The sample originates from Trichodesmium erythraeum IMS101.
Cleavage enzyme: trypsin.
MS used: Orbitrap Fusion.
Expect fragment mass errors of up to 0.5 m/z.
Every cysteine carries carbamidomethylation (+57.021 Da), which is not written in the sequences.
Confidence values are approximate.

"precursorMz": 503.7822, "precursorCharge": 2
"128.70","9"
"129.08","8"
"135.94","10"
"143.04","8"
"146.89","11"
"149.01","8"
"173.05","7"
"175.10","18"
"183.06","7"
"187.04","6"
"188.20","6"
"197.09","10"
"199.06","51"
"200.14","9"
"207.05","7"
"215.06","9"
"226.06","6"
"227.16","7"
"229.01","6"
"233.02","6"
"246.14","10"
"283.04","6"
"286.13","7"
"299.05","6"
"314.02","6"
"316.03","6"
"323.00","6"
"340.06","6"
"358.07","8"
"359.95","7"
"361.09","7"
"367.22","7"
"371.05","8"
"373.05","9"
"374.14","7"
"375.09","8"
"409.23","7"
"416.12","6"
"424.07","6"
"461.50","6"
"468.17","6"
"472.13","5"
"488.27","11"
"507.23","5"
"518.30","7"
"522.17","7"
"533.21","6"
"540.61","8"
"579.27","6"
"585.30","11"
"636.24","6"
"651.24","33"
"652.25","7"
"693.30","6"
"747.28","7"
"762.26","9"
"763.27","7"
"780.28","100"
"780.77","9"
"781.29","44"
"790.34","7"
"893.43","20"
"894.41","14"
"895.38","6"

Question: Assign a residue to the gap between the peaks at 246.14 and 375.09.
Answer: Between the peaks lies a gap of 128.95, matching glutamate (E), for which the residue mass is 129.04.

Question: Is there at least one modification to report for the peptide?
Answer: No.

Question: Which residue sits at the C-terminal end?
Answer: It is arginine (R).

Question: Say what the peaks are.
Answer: 175.10: y1; 246.14: y2; 375.09: y3; 488.27: y4; 651.24: y5; 780.28: y6; 893.43: y7; 227.16: b2; 229.01: y2-NH3; 358.07: y3-NH3; 762.26: y6-H2O; 199.06: a2; 135.94: imm Y; 652.25: y5 isotope; 894.41: y7 isotope

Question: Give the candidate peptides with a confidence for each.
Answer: IIEYLEAR
How sure: 99%
Could also be: n/a

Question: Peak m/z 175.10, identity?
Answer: Peak at m/z 175.10, assigned y1: the last residue (R), charge 1+.

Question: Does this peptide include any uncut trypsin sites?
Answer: None present.